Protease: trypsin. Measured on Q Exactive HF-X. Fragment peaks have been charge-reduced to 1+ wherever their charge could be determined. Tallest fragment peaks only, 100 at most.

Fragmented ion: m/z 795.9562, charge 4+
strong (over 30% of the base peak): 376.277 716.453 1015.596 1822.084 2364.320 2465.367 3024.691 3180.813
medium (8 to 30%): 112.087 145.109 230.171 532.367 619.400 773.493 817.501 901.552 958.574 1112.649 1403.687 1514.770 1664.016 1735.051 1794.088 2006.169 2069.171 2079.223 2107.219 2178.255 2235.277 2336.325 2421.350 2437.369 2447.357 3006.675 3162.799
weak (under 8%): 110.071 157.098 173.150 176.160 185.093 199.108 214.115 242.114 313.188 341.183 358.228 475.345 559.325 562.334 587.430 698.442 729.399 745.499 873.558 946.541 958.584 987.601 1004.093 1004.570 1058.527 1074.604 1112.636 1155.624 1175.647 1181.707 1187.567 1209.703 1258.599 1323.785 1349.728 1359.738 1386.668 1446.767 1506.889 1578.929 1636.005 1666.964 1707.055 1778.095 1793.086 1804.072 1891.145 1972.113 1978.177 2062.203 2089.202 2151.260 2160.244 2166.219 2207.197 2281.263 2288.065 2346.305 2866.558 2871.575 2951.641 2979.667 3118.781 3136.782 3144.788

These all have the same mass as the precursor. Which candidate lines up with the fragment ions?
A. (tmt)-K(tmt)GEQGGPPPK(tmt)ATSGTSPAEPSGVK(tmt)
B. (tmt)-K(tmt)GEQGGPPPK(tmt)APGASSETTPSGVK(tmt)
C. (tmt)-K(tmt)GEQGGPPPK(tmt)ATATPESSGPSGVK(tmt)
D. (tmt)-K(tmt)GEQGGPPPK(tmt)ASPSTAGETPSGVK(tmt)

Candidate D. Ion types: b and y; matched: 20 for A, 22 for B, 19 for C and 30 for D.

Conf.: 99%
Annotated peaks: 157.098 is int. GV, 185.093 is int. SP, 199.108 is int. TP, 230.171 is intact tag, 242.114 is int. PSG, 341.183 is int. PSGV, 376.277 is y1, 475.345 is y2, 532.367 is y3, 587.430 is b1, 619.400 is y4, 698.442 is y5-H2O, 716.453 is y5, 745.499 is a3, 773.493 is b3, 817.501 is y6, 873.558 is a4, 901.552 is b4, 946.541 is y7, 958.574 is b5, 987.601 is a6, 1015.596 is b6, 1074.604 is y9, 1112.649 is b7, 1175.647 is y10, 1181.707 is a8, 1209.703 is b8, 1359.738 is y12, 1446.767 is y13, 1664.016 is b10, 1707.055 is a11, 1735.051 is b11, 1794.088 is a12, 1804.072 is b12-H2O, 1822.084 is b12, 1972.113 is y16, 1978.177 is a14, 2006.169 is b14, 2069.171 is y17, 2079.223 is a15, 2089.202 is b15-H2O, 2107.219 is b15, 2160.244 is b16-H2O, 2166.219 is y18, 2178.255 is b16, 2235.277 is b17, 2336.325 is a18, 2346.305 is b18-H2O, 2364.320 is b18, 2437.369 is a19, 2447.357 is b19-H2O, 2465.367 is b19, 3180.813 is precursor